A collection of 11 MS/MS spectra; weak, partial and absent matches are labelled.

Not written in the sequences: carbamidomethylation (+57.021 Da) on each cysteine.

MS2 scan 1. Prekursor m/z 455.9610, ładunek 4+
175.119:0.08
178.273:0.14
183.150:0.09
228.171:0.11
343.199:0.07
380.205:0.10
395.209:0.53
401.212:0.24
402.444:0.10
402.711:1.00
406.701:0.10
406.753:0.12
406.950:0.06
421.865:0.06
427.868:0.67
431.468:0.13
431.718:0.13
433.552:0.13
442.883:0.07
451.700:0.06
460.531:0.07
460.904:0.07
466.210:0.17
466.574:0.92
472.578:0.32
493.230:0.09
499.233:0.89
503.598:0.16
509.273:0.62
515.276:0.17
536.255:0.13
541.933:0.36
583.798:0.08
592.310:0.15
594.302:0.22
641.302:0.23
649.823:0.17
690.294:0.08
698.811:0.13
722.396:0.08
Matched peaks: none made
Possible peptides: unknown
Precursor neutral mass: 1819.815 Da

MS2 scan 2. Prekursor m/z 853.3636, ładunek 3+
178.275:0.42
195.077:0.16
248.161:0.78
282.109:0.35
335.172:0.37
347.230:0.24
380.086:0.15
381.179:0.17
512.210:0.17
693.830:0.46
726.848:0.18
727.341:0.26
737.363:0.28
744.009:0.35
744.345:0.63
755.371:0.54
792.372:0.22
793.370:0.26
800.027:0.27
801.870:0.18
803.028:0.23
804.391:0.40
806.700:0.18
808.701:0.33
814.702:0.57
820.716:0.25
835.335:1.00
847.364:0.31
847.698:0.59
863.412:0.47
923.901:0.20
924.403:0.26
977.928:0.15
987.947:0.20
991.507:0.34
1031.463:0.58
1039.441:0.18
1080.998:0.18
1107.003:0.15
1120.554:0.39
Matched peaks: 248.161 (y2) | 347.230 (y3) | 792.372 (y7) | 863.412 (y8) | 991.507 (y9) | 1120.554 (y10) | 693.830 (y12++) | 801.870 (y14++) | 923.901 (y16++) | 987.947 (y17++) | 1031.463 (y18++) | 1080.998 (y19++) | 380.086 (b3-H2O) | 847.364 (p-H2O+++) | 847.698 (p-NH3+++) | 924.403 (y16++ isotope)
Possible peptides: {"ETS[Phospho]VSKEDTDHEEKASNEDVTK": "60%", "ET[Phospho]SVSKEDTDHEEKASNEDVTK": "40%"}
Positional isomers that this scan does not fully resolve.
Precursor neutral mass: 2557.069 Da

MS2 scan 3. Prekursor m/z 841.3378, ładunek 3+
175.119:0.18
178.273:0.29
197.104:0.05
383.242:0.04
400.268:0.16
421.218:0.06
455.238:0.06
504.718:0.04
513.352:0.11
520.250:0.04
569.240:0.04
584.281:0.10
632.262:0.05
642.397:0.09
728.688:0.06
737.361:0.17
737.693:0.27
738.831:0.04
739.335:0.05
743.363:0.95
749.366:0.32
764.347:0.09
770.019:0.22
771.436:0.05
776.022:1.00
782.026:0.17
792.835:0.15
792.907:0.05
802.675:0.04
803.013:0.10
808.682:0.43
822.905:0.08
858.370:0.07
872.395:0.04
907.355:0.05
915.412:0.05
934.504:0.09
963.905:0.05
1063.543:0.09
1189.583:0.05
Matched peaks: 175.119 (y1) | 400.268 (y3) | 513.352 (y4) | 642.397 (y5) | 771.436 (y6) | 934.504 (y7) | 1063.543 (y8) | 383.242 (y3-NH3) | 1189.583 (y10-H3PO4) | 197.104 (b2-NH3) | 455.238 (b5-H3PO4) | 584.281 (b6-H3PO4) | 421.218 (b8-H3PO4++) | 504.718 (b9-H3PO4++) | 569.240 (b10-H3PO4++) | 808.682 (p-H3PO4+++)
Possible peptides: {"GRTAS[Phospho]ETRS[Phospho]EGS[Phospho]EYEEIPKR": "55%", "GRT[Phospho]ASETRS[Phospho]EGS[Phospho]EYEEIPKR": "20%", "GRTASET[Phospho]RS[Phospho]EGS[Phospho]EYEEIPKR": "10%", "GRTAS[Phospho]ET[Phospho]RSEGS[Phospho]EYEEIPKR": "10%"}
Positional isomers that this scan does not fully resolve.
Precursor neutral mass: 2520.992 Da

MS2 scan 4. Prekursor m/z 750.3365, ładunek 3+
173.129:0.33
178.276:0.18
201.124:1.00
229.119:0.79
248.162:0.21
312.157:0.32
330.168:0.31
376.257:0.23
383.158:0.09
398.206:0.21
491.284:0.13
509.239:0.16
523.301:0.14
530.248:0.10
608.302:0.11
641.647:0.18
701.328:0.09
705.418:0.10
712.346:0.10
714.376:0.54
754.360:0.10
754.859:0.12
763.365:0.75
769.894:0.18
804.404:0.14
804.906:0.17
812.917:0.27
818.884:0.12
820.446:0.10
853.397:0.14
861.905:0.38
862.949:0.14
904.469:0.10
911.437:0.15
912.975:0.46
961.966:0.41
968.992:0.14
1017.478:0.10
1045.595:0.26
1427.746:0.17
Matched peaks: 248.162 (y2) | 376.257 (y3) | 491.284 (y4) | 705.418 (y6) | 820.446 (y7) | 1045.595 (y9) | 523.301 (y9++) | 763.365 (y13++) | 229.119 (b2) | 330.168 (b3) | 1427.746 (y13-H3PO4) | 714.376 (y13-H3PO4++) | 754.360 (y13-H2O++) | 818.884 (y14-NH3++) | 861.905 (y15-H3PO4++) | 911.437 (y16-H3PO4++) | 961.966 (y17-H3PO4++) | 312.157 (b3-H2O) | 201.124 (a2) | 754.859 (y13-H2O++ isotope)
Possible peptides: {"VETVS[Phospho]QPSES[Phospho]PKDTIDKTK": "80%", "VETVS[Phospho]QPS[Phospho]ESPKDTIDKTK": "15%"}
Positional isomers that this scan does not fully resolve.
Precursor neutral mass: 2247.988 Da

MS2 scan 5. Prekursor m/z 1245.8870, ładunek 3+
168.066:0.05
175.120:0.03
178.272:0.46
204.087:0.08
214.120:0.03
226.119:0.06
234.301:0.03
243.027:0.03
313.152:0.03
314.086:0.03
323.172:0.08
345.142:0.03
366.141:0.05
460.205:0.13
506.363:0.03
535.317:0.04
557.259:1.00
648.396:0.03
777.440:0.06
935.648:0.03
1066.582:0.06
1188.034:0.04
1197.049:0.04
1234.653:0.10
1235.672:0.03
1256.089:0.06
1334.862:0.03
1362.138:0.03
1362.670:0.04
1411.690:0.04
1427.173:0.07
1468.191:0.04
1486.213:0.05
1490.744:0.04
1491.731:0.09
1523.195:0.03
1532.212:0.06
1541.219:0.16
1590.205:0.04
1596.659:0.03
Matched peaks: none made
Possible peptides: no peptide assigned
Precursor neutral mass: 3734.639 Da

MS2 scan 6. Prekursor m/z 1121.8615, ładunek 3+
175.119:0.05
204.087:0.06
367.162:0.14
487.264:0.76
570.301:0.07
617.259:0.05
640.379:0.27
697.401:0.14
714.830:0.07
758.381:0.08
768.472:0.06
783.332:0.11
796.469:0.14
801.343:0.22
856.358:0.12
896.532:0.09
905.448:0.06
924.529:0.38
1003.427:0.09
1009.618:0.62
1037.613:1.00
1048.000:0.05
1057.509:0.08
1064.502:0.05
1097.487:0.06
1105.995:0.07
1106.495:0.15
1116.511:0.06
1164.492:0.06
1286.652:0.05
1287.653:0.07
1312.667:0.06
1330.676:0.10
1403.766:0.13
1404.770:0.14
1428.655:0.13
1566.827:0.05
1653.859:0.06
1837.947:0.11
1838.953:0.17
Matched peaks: none made
Possible peptides: not identified
Precursor neutral mass: 3362.563 Da

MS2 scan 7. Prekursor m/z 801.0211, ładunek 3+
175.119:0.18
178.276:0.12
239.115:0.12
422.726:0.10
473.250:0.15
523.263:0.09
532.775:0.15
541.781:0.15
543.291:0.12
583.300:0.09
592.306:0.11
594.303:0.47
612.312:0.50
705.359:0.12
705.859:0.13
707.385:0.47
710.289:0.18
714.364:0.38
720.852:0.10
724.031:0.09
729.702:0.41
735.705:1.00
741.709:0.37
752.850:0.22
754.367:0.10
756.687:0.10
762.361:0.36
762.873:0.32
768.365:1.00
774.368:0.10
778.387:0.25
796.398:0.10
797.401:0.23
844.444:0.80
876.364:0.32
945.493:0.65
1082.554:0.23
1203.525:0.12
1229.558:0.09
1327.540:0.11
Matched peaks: 175.119 (y1) | 523.263 (y4) | 594.303 (y5) | 707.385 (y6) | 844.444 (y7) | 422.726 (y7++) | 945.493 (y8) | 473.250 (y8++) | 1082.554 (y9) | 541.781 (y9++) | 592.306 (y10++) | 714.364 (y12++) | 543.291 (b5) | 710.289 (b6) | 532.775 (y9-H2O++) | 583.300 (y10-H2O++) | 705.359 (y12-H2O++) | 797.401 (y14-H3PO4++) | 612.312 (b6-H3PO4) | 876.364 (b8-H3PO4) | 768.365 (p-H3PO4+++) | 239.115 (internal TH) | 705.859 (y12-H2O++ isotope)
Possible peptides: {"GELSRS[Phospho]PS[Phospho]PFTHTHLAQGYR": "95%"}
Chemical formula: C98H151N31O36P2 | Precursor neutral mass: 2400.041 Da

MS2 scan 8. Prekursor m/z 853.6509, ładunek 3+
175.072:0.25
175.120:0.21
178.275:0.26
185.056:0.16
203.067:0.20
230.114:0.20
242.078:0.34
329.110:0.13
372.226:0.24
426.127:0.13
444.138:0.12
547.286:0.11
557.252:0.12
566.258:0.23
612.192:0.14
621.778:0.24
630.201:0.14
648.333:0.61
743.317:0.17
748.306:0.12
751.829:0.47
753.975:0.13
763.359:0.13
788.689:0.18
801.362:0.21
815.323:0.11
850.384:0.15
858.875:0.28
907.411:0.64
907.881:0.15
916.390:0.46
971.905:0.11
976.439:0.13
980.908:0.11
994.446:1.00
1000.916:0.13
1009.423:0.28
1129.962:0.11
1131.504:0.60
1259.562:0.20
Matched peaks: 175.120 (y1) | 547.286 (y5) | 648.333 (y6) | 763.359 (y7) | 850.384 (y8) | 907.411 (y9) | 994.446 (y10) | 1131.504 (y11) | 566.258 (y11++) | 1259.562 (y12) | 751.829 (y14++) | 801.362 (y15++) | 858.875 (y16++) | 916.390 (y17++) | 980.908 (y18++) | 1009.423 (y19++) | 203.067 (b2) | 976.439 (y10-H2O) | 557.252 (y11-H2O++) | 621.778 (y12-NH3++) | 743.317 (y14-NH3++) | 907.881 (y17-NH3++) | 971.905 (y18-H2O++) | 1000.916 (y19-NH3++) | 1129.962 (y22-H3PO4++) | 185.056 (b2-H2O) | 242.078 (b3-H2O) | 329.110 (b4-H3PO4) | 444.138 (b5-H3PO4) | 630.201 (b7-H3PO4) | 175.072 (a2)
Possible peptides: {"DSGS[Phospho]DGEDDVNEQHSGSDTGSVER": "75%", "DS[Phospho]GSDGEDDVNEQHSGSDTGSVER": "20%"}
Positional isomers that this scan does not fully resolve.
Precursor neutral mass: 2557.931 Da

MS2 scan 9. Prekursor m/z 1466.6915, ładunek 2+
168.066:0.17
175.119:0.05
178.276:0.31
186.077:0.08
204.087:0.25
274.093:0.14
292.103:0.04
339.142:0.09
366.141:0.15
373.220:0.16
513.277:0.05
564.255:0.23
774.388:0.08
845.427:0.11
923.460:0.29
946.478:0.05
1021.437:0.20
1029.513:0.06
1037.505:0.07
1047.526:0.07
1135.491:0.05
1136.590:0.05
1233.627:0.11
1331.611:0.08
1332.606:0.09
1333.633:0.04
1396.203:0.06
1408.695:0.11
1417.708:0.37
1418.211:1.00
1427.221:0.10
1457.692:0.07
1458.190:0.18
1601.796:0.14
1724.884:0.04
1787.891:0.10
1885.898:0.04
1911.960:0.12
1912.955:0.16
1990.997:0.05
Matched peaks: none made
Possible peptides: none found
Precursor neutral mass: 2931.368 Da

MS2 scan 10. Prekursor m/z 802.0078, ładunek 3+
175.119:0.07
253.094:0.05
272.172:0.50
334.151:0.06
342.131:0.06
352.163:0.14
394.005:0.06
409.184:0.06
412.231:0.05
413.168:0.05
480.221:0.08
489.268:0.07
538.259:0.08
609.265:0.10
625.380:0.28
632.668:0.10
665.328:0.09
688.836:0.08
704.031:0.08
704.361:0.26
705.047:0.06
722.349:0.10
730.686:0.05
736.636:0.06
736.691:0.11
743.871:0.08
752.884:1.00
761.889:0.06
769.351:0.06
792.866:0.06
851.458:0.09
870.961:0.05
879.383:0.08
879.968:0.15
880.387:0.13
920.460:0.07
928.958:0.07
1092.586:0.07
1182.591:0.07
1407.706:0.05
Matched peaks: none made
Possible peptides: unknown
Precursor neutral mass: 2403.002 Da

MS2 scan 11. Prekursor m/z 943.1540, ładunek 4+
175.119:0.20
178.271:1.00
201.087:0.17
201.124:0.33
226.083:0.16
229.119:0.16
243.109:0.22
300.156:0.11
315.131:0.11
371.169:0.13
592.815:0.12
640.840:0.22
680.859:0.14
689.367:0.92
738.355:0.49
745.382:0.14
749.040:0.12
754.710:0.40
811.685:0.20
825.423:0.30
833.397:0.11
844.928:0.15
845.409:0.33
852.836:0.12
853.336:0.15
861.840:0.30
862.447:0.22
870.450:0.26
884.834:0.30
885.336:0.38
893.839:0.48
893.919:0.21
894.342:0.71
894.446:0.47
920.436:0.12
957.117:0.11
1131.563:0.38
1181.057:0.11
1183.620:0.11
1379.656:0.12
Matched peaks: none made
Possible peptides: no peptide assigned
Precursor neutral mass: 3768.587 Da

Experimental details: The study covers Saccharomyces cerevisiae and Homo sapiens. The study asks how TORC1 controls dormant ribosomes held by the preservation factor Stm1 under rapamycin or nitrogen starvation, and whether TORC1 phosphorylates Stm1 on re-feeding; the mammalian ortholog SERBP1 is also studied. Spectrometer: Orbitrap Fusion Lumos.